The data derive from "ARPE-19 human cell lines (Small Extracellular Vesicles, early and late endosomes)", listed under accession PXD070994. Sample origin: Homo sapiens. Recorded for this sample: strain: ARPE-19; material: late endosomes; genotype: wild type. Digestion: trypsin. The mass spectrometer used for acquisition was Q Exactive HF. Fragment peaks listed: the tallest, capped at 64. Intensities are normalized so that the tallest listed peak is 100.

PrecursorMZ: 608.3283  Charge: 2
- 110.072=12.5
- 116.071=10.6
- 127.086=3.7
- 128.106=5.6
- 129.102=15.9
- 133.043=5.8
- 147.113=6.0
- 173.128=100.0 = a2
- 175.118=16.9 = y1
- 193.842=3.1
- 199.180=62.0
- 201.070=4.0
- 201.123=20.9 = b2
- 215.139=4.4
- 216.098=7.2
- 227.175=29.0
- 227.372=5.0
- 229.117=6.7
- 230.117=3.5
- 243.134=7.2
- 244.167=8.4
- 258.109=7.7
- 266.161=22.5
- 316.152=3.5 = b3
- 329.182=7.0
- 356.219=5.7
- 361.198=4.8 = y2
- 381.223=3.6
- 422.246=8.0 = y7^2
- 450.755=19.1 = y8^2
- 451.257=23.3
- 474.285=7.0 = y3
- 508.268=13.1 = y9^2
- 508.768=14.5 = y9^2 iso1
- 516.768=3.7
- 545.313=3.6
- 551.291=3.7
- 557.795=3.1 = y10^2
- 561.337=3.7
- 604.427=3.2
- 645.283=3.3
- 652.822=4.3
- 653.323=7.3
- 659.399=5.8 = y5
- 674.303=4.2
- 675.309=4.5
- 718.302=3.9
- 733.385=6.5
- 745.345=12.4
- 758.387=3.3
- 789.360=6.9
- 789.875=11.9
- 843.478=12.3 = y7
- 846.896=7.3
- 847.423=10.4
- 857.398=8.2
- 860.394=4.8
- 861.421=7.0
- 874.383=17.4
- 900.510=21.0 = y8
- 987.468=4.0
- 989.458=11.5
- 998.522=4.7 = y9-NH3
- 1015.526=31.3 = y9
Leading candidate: TVDGPSGKLWR
Estimated confidence: 99%
Mods: none | Formula: C54H86N16O16 | Precursor mass error: +1.0 ppm | Share of listed intensity explained: 40% | Cleavages seen: 8 of 10 | Protein match: Glyceraldehyde-3-phosphate dehydrogenase (GAPDH, P04406) | Organism: Homo sapiens | Measured neutral mass: 1214.642 Da